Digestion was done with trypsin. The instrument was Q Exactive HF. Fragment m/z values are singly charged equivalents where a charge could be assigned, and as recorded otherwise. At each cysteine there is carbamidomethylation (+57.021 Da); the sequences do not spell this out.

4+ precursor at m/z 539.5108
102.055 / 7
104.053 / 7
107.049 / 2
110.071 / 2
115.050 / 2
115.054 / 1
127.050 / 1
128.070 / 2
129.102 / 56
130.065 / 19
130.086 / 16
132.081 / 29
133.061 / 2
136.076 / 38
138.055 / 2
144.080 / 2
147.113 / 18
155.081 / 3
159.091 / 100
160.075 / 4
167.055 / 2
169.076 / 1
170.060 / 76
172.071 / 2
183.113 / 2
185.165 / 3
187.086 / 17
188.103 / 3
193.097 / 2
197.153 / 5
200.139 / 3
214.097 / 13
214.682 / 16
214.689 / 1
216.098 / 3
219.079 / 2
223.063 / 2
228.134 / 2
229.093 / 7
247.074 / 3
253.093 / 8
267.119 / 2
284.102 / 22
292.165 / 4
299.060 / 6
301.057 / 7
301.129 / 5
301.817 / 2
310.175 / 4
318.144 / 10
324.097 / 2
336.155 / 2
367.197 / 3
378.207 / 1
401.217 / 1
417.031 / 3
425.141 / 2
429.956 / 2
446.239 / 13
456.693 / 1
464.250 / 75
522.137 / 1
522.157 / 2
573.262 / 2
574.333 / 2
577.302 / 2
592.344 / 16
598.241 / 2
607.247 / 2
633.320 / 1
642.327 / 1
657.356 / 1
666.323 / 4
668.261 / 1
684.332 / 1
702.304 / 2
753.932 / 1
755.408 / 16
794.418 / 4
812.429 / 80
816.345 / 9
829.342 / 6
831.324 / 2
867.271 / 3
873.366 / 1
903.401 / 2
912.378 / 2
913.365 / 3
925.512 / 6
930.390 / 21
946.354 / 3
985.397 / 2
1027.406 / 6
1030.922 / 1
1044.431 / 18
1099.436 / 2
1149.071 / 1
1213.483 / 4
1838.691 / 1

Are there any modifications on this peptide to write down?
No modification to report.

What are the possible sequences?
WNTGREEEGGNLGYKPGYK (0.99)

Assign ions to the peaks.
102.055	E immonium
115.050	internal GG
129.102	y1-H2O
130.086	y1-NH3
136.076	Y immonium
147.113	y1
155.081	internal PG
159.091	W immonium
172.071	internal GN
188.103	internal NT-CO
200.139	internal NL-CO
216.098	internal NT
228.134	internal NL
229.093	internal GGN
284.102	b2-NH3
292.165	y2-H2O
301.129	b2
310.175	y2
318.144	internal PGY
367.197	y3
378.207	y6 2+
446.239	y4-H2O
464.250	y4
577.302	y11 2+
592.344	y5
607.247	b11-NH3 2+
755.408	y6
812.429	y7
925.512	y8
985.397	b8-NH3
1099.436	b10-NH3
1213.483	b11-NH3

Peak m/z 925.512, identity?
m/z 925.512 is due to y8, that is, the last 8 residues (LGYKPGYK), charge 1+.

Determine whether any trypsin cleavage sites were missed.
Missed sites: 1, after R5.

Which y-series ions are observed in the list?
y1, y2, y3, y4, y5, y6, y7, y8 and y11.

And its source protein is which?
Glutamine synthetase (glnA, P77961), residues 161 to 179.